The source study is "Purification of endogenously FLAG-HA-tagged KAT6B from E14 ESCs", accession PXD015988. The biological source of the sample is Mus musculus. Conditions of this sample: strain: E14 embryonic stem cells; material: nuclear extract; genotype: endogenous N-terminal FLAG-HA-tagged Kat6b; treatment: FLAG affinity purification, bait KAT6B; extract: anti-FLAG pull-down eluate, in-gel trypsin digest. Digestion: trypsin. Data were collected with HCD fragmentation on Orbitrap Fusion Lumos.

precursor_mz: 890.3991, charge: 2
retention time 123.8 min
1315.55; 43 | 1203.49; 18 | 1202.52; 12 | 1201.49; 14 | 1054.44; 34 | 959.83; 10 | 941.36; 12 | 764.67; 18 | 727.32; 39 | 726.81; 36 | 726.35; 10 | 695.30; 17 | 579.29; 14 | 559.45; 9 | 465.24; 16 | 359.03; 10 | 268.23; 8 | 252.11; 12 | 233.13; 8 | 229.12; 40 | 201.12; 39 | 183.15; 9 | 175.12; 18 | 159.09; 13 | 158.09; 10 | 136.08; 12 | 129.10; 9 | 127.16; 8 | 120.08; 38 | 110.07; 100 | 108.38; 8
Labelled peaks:
175.12 y1
695.30 y5
941.36 y7
1054.44 y8
1201.49 y9
1315.55 y10
726.81 y11^2+
229.12 b2
465.24 b4
579.29 b5
726.35 b6
158.09 y1-NH3
201.12 a2
252.11 internal-HN
110.07 imm(H)
120.08 imm(F)
727.32 y11^2+ M+1
Top hit: DLVHNFLMDLC(+57.02)C(+57.02)SR (0.99)
Modifications: carbamidomethylation on C11 and carbamidomethylation on C12
Precursor error: -3.7 ppm
Explained intensity: 77%
Bonds covered: 8 of 13
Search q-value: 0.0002
Protein's organism: Mus musculus